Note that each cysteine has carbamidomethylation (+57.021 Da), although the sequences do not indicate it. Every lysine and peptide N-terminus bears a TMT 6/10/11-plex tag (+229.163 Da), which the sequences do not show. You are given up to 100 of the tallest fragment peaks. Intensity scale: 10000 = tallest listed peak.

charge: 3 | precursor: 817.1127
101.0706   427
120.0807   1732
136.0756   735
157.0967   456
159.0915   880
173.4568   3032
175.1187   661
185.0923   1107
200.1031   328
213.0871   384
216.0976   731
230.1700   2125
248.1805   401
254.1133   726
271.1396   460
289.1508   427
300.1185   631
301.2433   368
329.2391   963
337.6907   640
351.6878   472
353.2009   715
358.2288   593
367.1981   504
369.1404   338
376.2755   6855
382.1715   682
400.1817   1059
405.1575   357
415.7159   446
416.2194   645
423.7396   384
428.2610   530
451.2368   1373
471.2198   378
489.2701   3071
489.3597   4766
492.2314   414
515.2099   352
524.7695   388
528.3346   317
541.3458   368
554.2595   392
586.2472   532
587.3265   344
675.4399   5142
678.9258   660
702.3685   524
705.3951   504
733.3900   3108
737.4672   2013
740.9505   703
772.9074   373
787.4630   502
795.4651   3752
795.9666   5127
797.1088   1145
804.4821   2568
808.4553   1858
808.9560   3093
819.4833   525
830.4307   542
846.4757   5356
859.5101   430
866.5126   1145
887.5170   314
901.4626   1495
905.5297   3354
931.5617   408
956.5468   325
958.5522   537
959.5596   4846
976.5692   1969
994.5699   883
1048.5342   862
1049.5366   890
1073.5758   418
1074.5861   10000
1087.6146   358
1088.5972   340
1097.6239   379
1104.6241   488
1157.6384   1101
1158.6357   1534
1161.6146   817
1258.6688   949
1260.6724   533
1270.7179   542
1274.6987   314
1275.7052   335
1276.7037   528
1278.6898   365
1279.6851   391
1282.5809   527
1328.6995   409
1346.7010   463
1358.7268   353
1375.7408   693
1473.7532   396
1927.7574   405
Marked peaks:
y1	376.28
y2	489.36
y3	675.44
y4	804.48
y5	905.53
y6	976.57
y7	1104.62
y9	1278.69
y10	1375.74
b1	329.24
b2	489.27
b4	733.39
b5	846.48
b6	959.56
b7	1074.59
b9	1258.67
b11	1473.75
y4-NH3	787.46
y5-H2O	887.52
y6-H2O	958.55
y8-H2O^2+	587.33
y9-H2O	1260.67
y10-NH3	1358.73
a1	301.24
a4	705.40
a6	931.56
int. PS-CO	157.10
int. PS	185.09
int. QA	200.10
int. DP	213.09
int. SQ	216.10
int. DPS	300.12
int. PSSQ	400.18
int. CPF	405.16
int. PSSQA	471.22
imm(Q)	101.07
imm(F)	120.08
imm(W)	159.09
intact tag	230.17
y9 13C	1279.69
Peptide call: VCPFLIDPSSQATEWLK 0.99
Intensity explained: 58%
Source protein: Cytoplasmic dynein 2 heavy chain 1 (DYNC2H1, Q8NCM8)
Protein positions: 3276-3292
Species: Homo sapiens

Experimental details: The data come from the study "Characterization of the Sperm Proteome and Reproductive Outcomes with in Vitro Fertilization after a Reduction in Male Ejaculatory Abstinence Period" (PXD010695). Organism: Homo sapiens. Conditions of this sample: material: sperm from semen; clinical group: normal. Digestion protease: trypsin. Setup: Orbitrap Fusion, HCD.